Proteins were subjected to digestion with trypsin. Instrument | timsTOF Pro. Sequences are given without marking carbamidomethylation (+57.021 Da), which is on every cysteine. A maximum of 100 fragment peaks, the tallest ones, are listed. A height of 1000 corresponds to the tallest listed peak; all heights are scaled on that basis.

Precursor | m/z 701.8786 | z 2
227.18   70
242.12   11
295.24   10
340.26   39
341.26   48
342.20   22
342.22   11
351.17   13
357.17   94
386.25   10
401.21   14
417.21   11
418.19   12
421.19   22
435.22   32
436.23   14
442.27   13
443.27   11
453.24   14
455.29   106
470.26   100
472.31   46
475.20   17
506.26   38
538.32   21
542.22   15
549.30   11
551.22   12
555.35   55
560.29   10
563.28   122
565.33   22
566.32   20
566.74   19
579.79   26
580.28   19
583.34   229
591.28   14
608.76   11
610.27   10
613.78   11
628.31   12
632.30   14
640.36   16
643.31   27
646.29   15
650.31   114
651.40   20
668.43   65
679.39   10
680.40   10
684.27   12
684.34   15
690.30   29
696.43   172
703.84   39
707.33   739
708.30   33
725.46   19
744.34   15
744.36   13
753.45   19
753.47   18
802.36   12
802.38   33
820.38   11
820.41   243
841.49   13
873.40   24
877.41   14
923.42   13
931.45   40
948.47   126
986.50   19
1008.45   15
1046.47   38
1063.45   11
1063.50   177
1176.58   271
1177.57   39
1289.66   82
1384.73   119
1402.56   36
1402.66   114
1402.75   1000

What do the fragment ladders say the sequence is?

Precursor (2+) at m/z 701.8786: neutral mass 1401.743 Da.

Starting from water plus a proton (19.018), the y series reads from the C-terminus:
y? 435.22: +416.20 = a stretch that the mass alone does not identify
y? 506.26: +71.04 = A
y? 563.28: +57.02 = G
y? 650.31: +87.03 = S
y? 707.33: +57.02 = G
y? 820.41: +113.08 = L/I
y? 948.47: +128.06 = Q
y? 1063.50: +115.03 = D
y? 1176.58: +113.08 = L/I
y? 1289.66: +113.08 = L/I
Remainder from the last y ion to MH+: 113.09 = L/I

b ladder (N-terminus first), start = proton (1.007):
b2 227.18: +226.17 = tentatively L/I + L/I
b3 340.26: +113.08 = L/I
b4 455.29: +115.03 = D
b5 583.34: +128.05 = Q
b6 696.43: +113.09 = L/I
b7 753.45: +57.02 = G

That gives LLLDQLGSGA{416.20}; these steps do not settle the rest. L stands for leucine or isoleucine, which have the same mass.

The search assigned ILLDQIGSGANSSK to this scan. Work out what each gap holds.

416.20 Da is NSSK, whose residues add up to 416.202.
Peptide mass: 1401.746 Da (calculated).

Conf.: 0.99
Peak annotations: 1402.75 [parent]; 707.33 [y8]; 1176.58 [y12]; 820.41 [y9]; 583.34 [b5]; 1063.50 [y11]; 696.43 [b6]; 948.47 [y10]; 563.28 [y6]; 650.31 [y7]; 455.29 [b4]; 470.26 [internal-LLDQ]; 357.17 [internal-LDQ]; 1289.66 [y13]; 227.18 [b2]; 668.43 [a6]; 555.35 [a5]; 931.45 [y10-NH3]; 340.26 [b3]; 1046.47 [y11-NH3]; 506.26 [y5]; 435.22 [y4]; 690.30 [y8-NH3]; 579.79 [y12-H2O^2]; 342.20 [internal-LLD]; 565.33 [b5-H2O]; 566.32 [b5-NH3]; 580.28 [y12-NH3^2]; 753.45 [b7]; 632.30 [y7-H2O]; 418.19 [y4-NH3]; 417.21 [y4-H2O]; 679.39 [b6-NH3]